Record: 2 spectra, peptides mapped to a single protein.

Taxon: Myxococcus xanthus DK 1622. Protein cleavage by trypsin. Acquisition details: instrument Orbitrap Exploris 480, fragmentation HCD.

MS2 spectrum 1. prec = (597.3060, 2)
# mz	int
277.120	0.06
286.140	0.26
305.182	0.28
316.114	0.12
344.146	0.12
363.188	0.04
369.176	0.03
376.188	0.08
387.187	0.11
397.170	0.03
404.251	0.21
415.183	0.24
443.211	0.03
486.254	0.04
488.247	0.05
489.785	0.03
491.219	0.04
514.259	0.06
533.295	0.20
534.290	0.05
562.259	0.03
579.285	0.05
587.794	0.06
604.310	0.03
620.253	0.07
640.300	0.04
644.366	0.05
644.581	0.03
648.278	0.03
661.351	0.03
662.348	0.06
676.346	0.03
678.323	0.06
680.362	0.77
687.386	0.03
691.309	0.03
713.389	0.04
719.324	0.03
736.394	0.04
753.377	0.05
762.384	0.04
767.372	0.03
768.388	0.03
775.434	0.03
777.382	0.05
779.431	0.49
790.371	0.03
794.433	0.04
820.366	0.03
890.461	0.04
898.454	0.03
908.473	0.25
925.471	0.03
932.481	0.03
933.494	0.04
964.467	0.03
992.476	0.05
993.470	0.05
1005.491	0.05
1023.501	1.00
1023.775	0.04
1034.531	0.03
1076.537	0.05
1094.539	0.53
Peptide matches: {"VADEVFEVTGK": "99%"}
Peak labels: 305.182 (y3), 404.251 (y4), 533.295 (y5), 680.362 (y6), 779.431 (y7), 908.473 (y8), 1023.501 (y9), 1094.539 (y10), 286.140 (b3), 415.183 (b4), 662.348 (y6-H2O), 890.461 (y8-H2O), 1005.491 (y9-H2O), 1076.537 (y10-H2O), 397.170 (b4-H2O), 387.187 (a4), 277.120 (internal FE), 316.114 (internal ADE), 344.146 (internal DEV), 376.188 (internal EVF)

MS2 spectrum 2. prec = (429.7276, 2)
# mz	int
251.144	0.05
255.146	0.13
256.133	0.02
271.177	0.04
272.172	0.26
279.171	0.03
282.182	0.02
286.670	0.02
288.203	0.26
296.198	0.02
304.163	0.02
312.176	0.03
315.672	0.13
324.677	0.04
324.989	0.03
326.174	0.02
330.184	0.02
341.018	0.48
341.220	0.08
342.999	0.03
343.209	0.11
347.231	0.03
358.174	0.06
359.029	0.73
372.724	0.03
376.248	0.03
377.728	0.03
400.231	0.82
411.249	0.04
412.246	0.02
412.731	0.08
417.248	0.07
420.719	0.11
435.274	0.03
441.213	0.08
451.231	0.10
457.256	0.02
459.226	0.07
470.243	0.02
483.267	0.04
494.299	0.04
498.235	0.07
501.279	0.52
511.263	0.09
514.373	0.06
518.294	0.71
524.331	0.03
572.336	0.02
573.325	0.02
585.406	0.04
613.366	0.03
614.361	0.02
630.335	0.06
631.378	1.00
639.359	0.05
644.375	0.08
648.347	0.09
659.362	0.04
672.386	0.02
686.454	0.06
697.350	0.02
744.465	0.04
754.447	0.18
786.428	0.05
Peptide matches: {"(pyro)-QVFTGAPR": "99%"}
Peak labels: 272.172 (y2), 343.209 (y3), 400.231 (y4), 501.279 (y5), 251.144 (y5(2+)), 648.347 (y6), 324.677 (y6(2+)), 358.174 (b3), 459.226 (b4), 255.146 (y2-NH3), 483.267 (y5-H2O), 630.335 (y6-H2O), 315.672 (y6-H2O(2+)), 441.213 (b4-H2O), 498.235 (b5-H2O), 330.184 (a3), 420.719 (precursor-H2O(2+))
Another precursor seems to contribute: IEAGEFDLVHR, 3+, precursor 429.22. Ions: 312.176 (y2), 411.249 (y3), 524.331 (y4), 639.359 (y5), 786.428 (y6)

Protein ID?
Citrate synthase (gltA, Q1D6L0).

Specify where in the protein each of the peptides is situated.
VADEVFEVTGK (325-335), QVFTGAPR (414-421).

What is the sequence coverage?
19 out of 433 residues (4%).